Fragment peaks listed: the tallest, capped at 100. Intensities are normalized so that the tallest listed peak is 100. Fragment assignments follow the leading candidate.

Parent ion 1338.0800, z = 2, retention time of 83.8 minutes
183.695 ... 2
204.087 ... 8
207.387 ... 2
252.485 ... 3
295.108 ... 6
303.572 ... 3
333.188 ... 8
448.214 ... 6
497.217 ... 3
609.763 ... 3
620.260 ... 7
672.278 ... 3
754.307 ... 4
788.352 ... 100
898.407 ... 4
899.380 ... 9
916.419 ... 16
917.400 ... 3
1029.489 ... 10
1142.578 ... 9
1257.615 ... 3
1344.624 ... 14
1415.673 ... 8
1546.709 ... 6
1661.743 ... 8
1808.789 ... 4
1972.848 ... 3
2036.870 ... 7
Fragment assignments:
mz,ion
333.19,y3
448.21,y4
620.26,y6
788.35,y8
916.42,y9
1029.49,y10
1142.58,y11
1257.62,y12
1344.62,y13
1415.67,y14
1546.71,y15
1661.74,y16
1808.79,y17
2036.87,y19
295.11,b2
754.31,b7
898.41,y9-H2O
899.38,y9-NH3
Candidates, best first:
1. M(+15.99)FSSGIDLM(+15.99)DMASDLLQPAGDDSAR | confident, 99%
Chemical formula: C109H175N29O43S3
Share of listed intensity explained: 87%
Protein: Delta(3,5)-Delta(2,4)-dienoyl-CoA isomerase, mitochondrial (ECH1, Q3T172)
Taxon: Bos taurus
Neutral mass: 2674.145 Da
Order taken from the database: M1-F2, S3-I6, P18-A19, G20-D21, S23-R25

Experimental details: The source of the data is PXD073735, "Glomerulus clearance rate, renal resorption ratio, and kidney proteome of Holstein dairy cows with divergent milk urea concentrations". Species sampled: Bos taurus. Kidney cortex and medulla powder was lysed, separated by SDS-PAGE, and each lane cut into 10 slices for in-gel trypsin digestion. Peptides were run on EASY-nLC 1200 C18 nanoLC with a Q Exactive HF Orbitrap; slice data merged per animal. Experimental condition: strain: German Holstein; material: kidney cortex and medulla; medium: total mixed ration, 15% crude protein. Digest: trypsin. The instrument was Q Exactive HF.